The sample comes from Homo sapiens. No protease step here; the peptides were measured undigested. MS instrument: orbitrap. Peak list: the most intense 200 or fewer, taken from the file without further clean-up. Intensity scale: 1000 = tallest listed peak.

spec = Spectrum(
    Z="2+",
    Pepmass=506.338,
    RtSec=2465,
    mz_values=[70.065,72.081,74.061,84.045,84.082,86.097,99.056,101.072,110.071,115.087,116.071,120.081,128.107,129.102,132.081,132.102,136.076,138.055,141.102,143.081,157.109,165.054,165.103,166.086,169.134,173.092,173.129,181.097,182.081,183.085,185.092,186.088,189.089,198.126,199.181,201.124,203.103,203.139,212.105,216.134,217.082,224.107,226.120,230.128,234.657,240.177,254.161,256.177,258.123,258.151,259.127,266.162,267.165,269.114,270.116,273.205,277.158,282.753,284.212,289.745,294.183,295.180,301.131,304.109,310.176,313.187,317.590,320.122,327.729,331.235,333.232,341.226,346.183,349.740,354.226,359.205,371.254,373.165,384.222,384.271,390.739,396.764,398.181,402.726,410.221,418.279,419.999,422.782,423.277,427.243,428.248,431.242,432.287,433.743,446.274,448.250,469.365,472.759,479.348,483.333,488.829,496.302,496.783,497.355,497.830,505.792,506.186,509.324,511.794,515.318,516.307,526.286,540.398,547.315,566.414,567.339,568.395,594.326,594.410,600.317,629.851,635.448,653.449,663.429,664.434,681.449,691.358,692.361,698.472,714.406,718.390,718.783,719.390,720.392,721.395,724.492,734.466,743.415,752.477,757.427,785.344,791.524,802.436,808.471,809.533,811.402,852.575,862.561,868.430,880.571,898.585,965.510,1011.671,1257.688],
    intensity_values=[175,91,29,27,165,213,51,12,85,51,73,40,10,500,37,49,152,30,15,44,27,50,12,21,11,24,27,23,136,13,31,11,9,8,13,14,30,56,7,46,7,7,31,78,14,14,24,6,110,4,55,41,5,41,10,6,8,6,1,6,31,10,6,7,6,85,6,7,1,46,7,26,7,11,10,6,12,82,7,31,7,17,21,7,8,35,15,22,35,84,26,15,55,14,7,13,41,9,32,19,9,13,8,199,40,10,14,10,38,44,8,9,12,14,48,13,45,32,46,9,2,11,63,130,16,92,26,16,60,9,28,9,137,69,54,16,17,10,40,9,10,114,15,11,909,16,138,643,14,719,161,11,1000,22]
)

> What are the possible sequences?
* RVKLPSKAL 99%

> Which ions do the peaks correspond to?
[(132.102, "y1+"), (203.139, "y2+"), (331.235, "y3+"), (515.318, "y5+"), (256.177, "b2+"), (384.271, "b3+"), (497.355, "b4+"), (594.410, "b5+"), (341.226, "b6++"), (809.533, "b7+"), (880.571, "b8+"), (201.124, "y4-NH3++"), (479.348, "b4-H2O+"), (240.177, "b4-H2O++"), (663.429, "b6-H2O+"), (791.524, "b7-H2O+"), (862.561, "b8-H2O+"), (566.414, "a5+"), (852.575, "a8+"), (1011.671, "precursor+"), (185.092, "internal PS"), (216.134, "internal SK"), (313.187, "internal PSK"), (384.222, "internal PSKA"), (70.065, "immonium P"), (72.081, "immonium V"), (84.082, "immonium K-NH3"), (86.097, "immonium L/I"), (664.434, "b6-H2O+ 13C")]

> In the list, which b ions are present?
b2, b3, b4, b5, b6, b7 and b8.

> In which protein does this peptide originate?
Striatin-4 (STRN4, Q9NRL3), residues 291 to 299.